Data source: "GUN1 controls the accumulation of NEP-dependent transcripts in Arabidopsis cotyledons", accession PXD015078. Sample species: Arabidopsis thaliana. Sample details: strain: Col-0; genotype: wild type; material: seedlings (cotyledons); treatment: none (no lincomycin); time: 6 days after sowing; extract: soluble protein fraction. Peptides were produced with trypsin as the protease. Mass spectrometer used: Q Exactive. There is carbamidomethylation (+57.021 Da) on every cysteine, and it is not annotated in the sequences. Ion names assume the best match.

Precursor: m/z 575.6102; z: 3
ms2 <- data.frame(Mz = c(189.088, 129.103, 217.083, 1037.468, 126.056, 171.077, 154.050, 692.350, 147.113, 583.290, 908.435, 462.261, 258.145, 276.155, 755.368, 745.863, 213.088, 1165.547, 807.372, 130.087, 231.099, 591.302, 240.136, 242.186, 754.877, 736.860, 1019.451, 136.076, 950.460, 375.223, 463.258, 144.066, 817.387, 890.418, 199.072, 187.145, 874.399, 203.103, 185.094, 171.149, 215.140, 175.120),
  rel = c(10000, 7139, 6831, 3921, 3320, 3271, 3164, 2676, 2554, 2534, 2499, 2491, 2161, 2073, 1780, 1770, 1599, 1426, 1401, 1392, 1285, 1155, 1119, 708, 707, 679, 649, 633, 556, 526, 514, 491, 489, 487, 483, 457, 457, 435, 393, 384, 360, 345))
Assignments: 129.103 -> y1-H2O | 130.087 -> y1-NH3 | 147.113 -> y1 | 187.145 -> int TL-CO | 189.088 -> a2 | 199.072 -> b2-H2O | 203.103 -> int ET-CO | 213.088 -> int ET-H2O | 215.140 -> int TL | 217.083 -> b2 | 231.099 -> int ET | 242.186 -> int LK | 258.145 -> y2-H2O | 276.155 -> y2 | 375.223 -> y3 | 462.261 -> y4 | 583.290 -> y10++ | 591.302 -> y5 | 692.350 -> y6 | 745.863 -> y13-H2O++ | 754.877 -> y13++ | 807.372 -> y7 | 817.387 -> b7 | 890.418 -> y8-H2O | 908.435 -> y8 | 1019.451 -> y9-H2O | 1037.468 -> y9 | 1165.547 -> y10
Hits:
#1 SEETLKETDTESVEK (confidence 99%)
Mods: none; Elemental formula: C70H117N17O33; Calculated mass: 1723.8000 Da; Bond coverage: 11 of 14; Neutral mass: 1723.809 Da